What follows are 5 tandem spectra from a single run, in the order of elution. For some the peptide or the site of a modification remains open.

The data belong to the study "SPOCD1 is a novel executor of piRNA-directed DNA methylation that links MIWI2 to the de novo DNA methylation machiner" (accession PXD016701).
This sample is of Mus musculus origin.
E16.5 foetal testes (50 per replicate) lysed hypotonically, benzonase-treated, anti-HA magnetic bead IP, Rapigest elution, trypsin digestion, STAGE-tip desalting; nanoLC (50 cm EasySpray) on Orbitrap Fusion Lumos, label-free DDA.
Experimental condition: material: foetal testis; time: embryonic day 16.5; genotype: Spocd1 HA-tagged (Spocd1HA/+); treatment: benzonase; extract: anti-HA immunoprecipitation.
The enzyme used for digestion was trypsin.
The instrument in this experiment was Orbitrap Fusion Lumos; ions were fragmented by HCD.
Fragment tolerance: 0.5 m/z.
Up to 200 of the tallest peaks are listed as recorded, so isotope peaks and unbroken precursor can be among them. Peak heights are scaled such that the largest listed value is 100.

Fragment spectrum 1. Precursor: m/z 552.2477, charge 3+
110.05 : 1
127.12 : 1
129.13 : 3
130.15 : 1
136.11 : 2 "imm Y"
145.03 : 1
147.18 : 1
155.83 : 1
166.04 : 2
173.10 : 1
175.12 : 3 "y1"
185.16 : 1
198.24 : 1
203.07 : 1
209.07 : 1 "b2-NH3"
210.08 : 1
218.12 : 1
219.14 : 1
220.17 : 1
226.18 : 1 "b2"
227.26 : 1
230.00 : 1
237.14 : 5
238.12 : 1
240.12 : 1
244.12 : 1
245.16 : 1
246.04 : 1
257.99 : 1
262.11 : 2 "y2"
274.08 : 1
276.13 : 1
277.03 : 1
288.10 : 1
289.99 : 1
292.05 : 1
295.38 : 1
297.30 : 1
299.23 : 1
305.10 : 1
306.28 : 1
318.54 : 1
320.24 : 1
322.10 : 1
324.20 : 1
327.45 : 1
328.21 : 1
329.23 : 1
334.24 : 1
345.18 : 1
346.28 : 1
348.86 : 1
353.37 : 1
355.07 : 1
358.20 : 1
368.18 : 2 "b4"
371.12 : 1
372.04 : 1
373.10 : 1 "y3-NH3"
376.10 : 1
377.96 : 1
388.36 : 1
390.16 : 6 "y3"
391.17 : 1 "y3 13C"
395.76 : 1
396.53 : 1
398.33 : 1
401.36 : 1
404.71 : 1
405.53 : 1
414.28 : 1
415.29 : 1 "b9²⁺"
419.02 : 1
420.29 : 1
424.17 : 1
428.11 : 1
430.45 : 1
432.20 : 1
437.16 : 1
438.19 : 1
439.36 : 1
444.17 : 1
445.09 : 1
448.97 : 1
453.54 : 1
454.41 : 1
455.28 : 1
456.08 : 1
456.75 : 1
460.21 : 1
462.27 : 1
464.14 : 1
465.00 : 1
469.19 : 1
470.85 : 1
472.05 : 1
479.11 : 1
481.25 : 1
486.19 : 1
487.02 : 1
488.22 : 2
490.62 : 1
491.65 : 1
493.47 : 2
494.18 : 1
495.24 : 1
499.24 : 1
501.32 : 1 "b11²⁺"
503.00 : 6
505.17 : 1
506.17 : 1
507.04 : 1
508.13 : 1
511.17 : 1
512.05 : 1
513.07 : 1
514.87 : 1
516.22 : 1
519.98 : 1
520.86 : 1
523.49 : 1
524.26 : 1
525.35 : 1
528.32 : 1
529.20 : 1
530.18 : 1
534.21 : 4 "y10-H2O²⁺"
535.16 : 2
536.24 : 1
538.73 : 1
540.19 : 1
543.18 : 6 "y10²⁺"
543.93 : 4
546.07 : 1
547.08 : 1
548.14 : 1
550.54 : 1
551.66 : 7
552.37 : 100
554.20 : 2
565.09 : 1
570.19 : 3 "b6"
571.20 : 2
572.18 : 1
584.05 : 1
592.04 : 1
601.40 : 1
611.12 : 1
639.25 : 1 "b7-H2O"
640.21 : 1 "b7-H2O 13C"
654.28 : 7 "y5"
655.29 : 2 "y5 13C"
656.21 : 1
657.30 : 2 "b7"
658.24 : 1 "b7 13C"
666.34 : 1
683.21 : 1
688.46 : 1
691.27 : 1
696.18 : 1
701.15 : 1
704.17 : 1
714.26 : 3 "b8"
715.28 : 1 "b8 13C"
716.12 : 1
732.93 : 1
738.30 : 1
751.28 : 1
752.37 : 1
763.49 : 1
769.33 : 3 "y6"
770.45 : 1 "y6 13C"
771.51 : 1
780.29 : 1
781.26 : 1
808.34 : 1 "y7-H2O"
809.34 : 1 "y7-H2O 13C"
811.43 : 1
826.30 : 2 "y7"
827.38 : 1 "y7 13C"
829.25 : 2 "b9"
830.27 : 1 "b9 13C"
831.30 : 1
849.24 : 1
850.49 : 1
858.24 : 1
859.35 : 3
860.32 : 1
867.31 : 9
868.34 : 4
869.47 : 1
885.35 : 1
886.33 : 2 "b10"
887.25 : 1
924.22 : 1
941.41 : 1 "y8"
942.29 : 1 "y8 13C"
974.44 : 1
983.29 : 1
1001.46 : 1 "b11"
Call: KPAASDSGN(deam)GDTYQSR
Reliability: 98%

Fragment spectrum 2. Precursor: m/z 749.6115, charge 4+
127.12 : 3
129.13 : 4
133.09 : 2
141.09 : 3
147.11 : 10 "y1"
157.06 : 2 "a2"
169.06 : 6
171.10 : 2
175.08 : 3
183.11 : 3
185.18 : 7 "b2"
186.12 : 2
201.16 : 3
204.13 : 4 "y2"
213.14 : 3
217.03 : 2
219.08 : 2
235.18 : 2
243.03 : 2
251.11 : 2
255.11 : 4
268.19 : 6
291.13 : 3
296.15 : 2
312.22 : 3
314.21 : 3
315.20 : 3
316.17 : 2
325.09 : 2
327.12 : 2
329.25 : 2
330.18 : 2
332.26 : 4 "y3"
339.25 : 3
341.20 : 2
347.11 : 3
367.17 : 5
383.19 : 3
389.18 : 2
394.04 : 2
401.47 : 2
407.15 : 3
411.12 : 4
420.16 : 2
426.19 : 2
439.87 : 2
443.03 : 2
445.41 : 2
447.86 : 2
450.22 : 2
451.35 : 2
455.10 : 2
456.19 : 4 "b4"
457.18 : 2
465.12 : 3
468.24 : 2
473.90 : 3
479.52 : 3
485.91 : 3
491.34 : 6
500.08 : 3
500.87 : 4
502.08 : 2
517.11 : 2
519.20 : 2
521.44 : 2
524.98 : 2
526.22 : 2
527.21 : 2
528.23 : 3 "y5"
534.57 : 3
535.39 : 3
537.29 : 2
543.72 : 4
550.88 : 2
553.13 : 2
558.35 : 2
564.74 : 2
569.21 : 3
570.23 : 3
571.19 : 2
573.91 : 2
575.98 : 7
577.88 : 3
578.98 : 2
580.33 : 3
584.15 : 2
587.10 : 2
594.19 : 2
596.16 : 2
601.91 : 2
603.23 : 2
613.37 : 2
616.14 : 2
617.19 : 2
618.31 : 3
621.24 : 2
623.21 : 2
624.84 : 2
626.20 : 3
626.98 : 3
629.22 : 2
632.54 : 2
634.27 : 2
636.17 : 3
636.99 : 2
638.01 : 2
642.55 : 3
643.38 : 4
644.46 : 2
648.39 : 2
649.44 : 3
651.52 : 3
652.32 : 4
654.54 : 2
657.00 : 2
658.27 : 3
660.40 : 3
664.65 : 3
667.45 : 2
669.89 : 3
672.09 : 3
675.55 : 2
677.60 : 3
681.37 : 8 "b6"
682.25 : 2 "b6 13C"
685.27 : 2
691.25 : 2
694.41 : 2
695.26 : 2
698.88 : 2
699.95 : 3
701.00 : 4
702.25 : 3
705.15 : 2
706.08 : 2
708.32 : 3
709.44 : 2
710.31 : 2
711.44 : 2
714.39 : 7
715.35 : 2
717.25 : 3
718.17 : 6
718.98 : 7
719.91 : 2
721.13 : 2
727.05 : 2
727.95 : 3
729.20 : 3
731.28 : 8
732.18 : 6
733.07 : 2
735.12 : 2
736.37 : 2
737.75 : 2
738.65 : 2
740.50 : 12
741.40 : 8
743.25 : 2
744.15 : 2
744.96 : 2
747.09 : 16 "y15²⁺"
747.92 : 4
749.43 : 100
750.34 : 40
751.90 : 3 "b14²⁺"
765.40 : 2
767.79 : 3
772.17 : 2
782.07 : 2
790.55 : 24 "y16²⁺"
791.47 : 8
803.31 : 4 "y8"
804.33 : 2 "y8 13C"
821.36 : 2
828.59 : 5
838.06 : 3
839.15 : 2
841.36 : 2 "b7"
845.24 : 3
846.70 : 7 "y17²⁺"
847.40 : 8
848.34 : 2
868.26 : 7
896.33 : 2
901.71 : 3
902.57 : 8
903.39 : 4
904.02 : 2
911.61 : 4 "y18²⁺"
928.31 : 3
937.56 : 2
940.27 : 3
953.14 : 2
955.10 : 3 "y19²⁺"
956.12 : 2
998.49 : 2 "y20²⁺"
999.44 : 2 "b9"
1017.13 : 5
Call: SPRDPQC(cam)SASSELSGPSTPLHTSSPVQGK with an M+1 precursor
Reliability: 99%

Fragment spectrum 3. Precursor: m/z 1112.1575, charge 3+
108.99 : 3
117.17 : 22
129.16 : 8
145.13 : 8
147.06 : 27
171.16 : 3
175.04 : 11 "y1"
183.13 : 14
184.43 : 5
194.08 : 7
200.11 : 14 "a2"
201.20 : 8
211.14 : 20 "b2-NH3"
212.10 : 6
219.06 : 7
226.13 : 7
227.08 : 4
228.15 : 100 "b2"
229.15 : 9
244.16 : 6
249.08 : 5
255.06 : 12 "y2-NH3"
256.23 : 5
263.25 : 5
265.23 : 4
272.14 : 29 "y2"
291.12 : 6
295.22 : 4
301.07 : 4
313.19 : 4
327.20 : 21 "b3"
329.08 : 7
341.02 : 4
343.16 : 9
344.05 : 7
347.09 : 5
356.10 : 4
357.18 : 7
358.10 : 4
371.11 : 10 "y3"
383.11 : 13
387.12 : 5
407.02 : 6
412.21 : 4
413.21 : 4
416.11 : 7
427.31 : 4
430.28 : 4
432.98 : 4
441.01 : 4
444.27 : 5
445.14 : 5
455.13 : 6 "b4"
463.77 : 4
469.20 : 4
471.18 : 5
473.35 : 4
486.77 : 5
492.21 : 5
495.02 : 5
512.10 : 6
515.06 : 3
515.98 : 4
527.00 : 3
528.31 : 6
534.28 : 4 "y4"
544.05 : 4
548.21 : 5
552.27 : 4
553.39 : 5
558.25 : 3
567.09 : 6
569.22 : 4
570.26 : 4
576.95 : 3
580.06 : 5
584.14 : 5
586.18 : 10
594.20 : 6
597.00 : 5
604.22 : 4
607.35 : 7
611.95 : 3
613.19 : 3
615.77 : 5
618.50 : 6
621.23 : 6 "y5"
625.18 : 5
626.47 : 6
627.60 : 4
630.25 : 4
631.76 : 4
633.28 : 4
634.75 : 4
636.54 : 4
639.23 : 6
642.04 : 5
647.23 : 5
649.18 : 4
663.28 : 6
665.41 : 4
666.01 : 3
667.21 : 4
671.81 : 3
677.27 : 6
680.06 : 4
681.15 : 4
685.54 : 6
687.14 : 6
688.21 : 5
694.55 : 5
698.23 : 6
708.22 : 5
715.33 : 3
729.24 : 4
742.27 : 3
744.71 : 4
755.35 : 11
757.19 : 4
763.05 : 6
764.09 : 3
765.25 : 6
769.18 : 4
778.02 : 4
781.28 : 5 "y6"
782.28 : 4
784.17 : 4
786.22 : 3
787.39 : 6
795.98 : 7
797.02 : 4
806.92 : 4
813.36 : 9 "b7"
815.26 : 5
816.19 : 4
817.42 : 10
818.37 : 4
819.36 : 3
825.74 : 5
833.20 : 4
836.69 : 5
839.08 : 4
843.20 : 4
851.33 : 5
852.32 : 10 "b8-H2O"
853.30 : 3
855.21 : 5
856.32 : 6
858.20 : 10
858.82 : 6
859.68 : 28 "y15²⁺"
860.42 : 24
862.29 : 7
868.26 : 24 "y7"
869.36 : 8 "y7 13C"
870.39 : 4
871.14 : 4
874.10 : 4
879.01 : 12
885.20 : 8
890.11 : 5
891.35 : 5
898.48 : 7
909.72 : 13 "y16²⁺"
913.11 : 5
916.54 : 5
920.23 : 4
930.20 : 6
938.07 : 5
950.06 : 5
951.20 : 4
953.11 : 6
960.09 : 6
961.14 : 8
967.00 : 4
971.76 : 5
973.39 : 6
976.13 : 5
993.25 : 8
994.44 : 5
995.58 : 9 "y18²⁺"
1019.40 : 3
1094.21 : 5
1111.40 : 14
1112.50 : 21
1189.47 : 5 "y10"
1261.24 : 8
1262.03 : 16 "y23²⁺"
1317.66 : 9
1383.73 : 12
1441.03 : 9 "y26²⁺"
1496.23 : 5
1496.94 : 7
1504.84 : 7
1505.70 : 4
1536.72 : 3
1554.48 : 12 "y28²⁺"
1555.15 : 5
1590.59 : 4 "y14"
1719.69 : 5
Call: VQVQDNEGC(cam)SVEATVKDN(deam)GNGTYSC(cam)SYVPR
Reliability: 50%
Other candidates: VQVQDNEGC(cam)SVEATVKDNGN(deam)GTYSC(cam)SYVPR (40%)

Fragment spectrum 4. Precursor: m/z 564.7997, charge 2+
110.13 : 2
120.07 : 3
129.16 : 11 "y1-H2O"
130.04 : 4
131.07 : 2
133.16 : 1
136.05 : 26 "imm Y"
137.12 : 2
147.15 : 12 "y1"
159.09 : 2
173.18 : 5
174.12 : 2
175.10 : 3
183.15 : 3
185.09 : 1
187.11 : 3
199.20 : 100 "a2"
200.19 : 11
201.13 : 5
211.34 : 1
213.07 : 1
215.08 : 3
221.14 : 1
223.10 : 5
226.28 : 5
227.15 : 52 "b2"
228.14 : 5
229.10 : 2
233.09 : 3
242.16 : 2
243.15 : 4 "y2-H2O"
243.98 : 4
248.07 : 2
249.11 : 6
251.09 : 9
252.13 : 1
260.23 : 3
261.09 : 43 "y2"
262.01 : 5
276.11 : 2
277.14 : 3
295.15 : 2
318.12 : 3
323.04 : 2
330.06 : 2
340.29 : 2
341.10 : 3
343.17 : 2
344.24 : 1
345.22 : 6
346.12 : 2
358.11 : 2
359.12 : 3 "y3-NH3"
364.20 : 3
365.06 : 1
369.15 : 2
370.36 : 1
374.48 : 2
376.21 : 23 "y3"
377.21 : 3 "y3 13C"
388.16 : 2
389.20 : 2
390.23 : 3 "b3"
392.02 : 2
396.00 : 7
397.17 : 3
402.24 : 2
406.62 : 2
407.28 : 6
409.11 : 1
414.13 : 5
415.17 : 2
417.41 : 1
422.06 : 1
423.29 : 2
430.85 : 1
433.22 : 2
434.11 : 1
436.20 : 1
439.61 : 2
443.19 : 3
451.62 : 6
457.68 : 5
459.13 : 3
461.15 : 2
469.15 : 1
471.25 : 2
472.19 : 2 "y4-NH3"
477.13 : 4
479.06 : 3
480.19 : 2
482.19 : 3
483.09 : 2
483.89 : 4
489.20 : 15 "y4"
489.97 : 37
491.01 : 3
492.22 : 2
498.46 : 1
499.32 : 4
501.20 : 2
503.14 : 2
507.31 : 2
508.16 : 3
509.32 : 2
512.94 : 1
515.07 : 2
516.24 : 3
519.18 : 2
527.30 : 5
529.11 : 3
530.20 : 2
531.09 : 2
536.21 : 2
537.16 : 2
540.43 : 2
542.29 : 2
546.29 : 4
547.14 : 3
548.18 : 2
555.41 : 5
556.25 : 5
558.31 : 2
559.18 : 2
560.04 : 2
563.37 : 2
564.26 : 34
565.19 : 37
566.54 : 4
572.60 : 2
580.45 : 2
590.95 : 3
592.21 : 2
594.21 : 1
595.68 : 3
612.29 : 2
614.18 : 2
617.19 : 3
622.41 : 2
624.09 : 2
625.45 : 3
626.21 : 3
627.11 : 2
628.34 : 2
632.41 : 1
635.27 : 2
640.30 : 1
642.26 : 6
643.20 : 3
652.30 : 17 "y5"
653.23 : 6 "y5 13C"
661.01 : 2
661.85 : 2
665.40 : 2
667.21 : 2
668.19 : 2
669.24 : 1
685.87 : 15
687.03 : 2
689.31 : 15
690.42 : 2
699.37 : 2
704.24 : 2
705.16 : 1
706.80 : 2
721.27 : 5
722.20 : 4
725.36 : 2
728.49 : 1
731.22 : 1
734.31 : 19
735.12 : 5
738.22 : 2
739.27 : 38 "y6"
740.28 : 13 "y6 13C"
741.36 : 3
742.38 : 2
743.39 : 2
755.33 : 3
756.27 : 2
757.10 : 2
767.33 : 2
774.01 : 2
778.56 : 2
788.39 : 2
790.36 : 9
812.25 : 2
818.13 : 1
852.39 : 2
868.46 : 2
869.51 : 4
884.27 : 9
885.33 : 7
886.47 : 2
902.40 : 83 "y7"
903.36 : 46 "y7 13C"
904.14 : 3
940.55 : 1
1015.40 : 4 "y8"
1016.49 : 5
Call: LLYSYLN(deam)NK
Reliability: 95%

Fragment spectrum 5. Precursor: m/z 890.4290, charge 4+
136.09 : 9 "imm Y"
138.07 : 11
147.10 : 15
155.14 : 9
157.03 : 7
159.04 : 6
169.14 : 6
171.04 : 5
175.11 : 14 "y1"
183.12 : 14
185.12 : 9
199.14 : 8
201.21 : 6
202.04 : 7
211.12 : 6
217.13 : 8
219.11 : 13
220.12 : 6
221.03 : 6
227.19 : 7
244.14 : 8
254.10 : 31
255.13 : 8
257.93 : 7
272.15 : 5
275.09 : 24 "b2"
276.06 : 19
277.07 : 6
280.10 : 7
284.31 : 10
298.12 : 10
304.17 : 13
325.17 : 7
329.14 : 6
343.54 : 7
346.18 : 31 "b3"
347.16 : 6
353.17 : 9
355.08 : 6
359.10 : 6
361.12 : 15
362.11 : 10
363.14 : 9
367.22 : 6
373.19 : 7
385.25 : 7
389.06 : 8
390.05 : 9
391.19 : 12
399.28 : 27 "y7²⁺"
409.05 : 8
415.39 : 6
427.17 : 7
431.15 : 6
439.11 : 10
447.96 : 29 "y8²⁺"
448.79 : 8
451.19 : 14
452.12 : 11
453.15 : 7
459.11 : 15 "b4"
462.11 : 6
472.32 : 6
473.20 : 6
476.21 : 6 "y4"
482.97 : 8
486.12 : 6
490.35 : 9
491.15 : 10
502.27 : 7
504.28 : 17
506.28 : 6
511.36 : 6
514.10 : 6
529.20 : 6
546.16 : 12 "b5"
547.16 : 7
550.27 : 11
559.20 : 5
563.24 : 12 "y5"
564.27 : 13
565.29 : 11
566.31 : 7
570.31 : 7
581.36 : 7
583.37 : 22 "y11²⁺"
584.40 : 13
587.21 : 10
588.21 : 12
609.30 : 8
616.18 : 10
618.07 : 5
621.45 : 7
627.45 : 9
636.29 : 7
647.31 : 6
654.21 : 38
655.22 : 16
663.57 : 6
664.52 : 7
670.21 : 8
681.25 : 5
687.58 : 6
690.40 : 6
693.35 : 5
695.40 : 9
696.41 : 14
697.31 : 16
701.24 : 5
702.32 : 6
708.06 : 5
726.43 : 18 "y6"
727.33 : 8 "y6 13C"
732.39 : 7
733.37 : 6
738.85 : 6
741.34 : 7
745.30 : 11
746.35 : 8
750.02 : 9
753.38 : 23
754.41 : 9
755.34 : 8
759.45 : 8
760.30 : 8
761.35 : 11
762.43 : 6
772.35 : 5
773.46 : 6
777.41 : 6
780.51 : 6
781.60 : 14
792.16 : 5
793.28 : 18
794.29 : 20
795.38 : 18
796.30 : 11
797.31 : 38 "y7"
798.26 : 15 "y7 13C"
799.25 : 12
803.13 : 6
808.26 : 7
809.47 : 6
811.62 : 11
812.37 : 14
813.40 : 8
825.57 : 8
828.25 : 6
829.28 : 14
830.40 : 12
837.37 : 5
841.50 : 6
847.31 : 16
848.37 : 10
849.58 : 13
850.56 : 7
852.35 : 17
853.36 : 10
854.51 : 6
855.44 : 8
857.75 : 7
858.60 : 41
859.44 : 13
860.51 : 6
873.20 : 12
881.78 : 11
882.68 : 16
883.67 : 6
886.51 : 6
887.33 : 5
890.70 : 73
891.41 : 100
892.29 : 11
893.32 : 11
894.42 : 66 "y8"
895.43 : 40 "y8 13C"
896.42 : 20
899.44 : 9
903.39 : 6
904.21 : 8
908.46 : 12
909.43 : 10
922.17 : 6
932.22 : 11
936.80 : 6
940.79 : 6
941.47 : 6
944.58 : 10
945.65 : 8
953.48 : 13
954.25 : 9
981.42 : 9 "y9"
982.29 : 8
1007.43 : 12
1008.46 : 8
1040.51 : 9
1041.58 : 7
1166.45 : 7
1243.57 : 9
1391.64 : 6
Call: NC(cam)ALSMDQIPDLHSPLSPISESPSSPAYSTVTR with an M+1 precursor
Reliability: 90%